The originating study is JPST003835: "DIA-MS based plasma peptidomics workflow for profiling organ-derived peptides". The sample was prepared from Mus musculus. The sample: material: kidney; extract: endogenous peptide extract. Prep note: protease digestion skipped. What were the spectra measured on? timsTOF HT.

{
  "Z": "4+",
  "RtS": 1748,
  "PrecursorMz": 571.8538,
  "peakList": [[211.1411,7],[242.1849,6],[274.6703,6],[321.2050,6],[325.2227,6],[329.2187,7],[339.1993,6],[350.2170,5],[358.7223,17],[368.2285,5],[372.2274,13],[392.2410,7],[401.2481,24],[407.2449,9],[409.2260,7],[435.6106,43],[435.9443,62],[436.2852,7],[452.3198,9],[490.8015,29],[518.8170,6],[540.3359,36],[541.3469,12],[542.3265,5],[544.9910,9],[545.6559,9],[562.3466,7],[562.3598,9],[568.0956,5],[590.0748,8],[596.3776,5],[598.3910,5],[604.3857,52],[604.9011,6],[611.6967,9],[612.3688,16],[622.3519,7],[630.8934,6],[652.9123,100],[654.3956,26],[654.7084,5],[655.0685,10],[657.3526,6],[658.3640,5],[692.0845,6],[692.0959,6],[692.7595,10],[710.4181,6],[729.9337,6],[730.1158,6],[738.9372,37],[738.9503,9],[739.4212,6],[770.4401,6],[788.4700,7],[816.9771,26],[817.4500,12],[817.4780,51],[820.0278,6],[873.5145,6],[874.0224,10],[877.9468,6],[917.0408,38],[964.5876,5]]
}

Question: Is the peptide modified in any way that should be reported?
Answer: Negative.

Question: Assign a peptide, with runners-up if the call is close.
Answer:
  PILKSLGVGDPKVPRAGTLPLR - almost certain, 99%

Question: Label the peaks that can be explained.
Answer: 652.9123 -> b13^2+; 435.9443 -> b13^3+ isotope; 604.3857 -> y11^2+; 435.6106 -> b13^3+; 917.0408 -> y18^2+; 738.9372 -> y14^2+; 540.3359 -> y10^2+; 490.8015 -> b10^2+; 654.3956 -> y19^3+; 816.9771 -> y16^2+; 874.0224 -> y17^2+ isotope; 452.3198 -> b4; 544.9910 -> y16^3+; 611.6967 -> y18^3+; 211.1411 -> b2; 788.4700 -> y15^2+; 329.2187 -> internal-LKS; 729.9337 -> y14-18^2+; 325.2227 -> internal-PKV; 873.5145 -> y17^2+; 692.0845 -> y20^3+; 710.4181 -> y13^2+; 242.1849 -> internal-LK; 368.2285 -> y3-17

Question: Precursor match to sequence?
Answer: A theoretical m/z of 571.8520 puts the error at +3.1 ppm.

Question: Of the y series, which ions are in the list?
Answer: y10, y11, y13, y14, y15, y16, y17, y18, y19 and y20.

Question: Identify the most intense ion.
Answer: You are looking at b13^2+ at m/z 652.9123, which corresponds to the first 13 residues (PILKSLGVGDPKV), charge 2+.

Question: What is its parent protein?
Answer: Exocyst complex component 3-like 2 (Exoc3l2, D3YUP5), residues 2 to 23.